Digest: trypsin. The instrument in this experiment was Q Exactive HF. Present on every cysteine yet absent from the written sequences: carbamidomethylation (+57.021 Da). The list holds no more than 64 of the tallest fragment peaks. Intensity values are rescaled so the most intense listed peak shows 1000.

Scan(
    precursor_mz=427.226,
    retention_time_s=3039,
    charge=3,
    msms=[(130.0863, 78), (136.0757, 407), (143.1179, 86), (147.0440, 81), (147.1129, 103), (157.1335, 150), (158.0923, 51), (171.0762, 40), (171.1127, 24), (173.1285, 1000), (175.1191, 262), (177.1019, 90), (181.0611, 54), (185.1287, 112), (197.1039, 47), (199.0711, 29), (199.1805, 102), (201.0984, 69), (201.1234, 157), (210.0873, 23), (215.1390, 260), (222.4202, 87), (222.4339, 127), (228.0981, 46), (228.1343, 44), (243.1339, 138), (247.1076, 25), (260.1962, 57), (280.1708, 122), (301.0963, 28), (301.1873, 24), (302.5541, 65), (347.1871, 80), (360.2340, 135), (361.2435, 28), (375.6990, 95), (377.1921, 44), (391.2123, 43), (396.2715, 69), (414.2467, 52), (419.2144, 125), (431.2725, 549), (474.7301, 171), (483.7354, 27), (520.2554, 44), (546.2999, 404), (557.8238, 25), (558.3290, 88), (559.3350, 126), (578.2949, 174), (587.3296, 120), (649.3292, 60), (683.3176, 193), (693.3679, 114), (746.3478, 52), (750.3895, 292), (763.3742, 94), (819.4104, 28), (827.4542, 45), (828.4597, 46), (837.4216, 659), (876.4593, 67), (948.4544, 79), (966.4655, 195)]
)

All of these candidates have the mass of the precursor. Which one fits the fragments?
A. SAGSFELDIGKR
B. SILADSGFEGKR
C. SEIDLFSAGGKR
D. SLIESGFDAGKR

D - SLIESGFDAGKR.

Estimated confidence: confident
Identified fragments: 173.1285 -> a2; 837.4216 -> y8; 431.2725 -> y4; 546.2999 -> y5; 750.3895 -> y7; 175.1191 -> y1; 215.1390 -> int IE-CO; 966.4655 -> y9; 474.7301 -> y9-H2O(2+); 201.1234 -> b2; 243.1339 -> int IE; 360.2340 -> y3; 419.2144 -> y8(2+); 693.3679 -> y6; 375.6990 -> y7(2+); 347.1871 -> y6(2+); 948.4544 -> y9-H2O; 414.2467 -> y4-NH3; 158.0923 -> y1-NH3; 819.4104 -> y8-H2O; 483.7354 -> y9(2+)